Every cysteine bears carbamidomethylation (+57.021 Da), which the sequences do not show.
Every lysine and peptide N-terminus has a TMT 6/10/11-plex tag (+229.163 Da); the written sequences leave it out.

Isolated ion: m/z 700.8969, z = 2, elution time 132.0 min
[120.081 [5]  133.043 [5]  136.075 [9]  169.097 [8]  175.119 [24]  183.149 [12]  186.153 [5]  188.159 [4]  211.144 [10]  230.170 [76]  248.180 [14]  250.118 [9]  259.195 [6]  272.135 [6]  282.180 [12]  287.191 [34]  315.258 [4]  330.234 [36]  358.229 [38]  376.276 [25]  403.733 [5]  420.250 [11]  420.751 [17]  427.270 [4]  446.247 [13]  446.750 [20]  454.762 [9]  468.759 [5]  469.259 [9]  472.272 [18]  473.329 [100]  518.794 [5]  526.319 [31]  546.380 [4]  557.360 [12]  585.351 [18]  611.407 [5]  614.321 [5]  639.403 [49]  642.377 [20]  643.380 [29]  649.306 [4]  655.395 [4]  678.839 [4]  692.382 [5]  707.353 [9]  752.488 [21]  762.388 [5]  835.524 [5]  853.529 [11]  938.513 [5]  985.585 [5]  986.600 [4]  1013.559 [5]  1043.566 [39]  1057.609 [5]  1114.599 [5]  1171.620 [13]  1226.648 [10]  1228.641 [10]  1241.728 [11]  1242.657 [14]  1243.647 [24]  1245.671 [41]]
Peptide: GAPALLTCVNR
Probability: 99%
PTMs: only the fixed ones
Chemical formula: C57[13C]4H106N17[15N]O17S
Calculated mass: 1399.7809 Da
Precursor mass error: -1.2 ppm
Matched intensity: 43%
Cleavages seen: 8 of 10
From protein: Matrix remodeling-associated protein 8 (MXRA8, Q9BRK3)
Residues: 179-189
Observed mass: 1399.779 Da
Residues the ladder does not order: P3-A4, V9-N10
Matched peaks: y1+ = 175.119 | y5+ = 649.306 | y6+ = 762.388 | y9+ = 1043.566 | y10+ = 1114.599 | b1+ = 287.191 | b2+ = 358.229 | b4+ = 526.319 | b5+ = 639.403 | b6+ = 752.488 | b7+ = 853.529 | b8+ = 1013.559 | y2-NH3+ = 272.135 | b7-H2O+ = 835.524 | a1+ = 259.195 | a2+ = 330.234 | a5+ = 611.407 | precursor-NH3++ = 692.382 | internal-PAL = 282.180 | imm. C(cam) = 133.043 | cleaved tag = 230.170

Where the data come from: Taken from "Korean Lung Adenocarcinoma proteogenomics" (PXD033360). The biological source of the sample is Homo sapiens. Experimental condition: material: lung tissue; clinical group: never-smoker lung adenocarcinoma without EGFR or ALK alteration; extract: tryptic peptides, high-pH reversed-phase fraction, global proteome; fraction: 8. Proteolytic enzyme: trypsin. Recorded with HCD fragmentation (instrument: Q Exactive).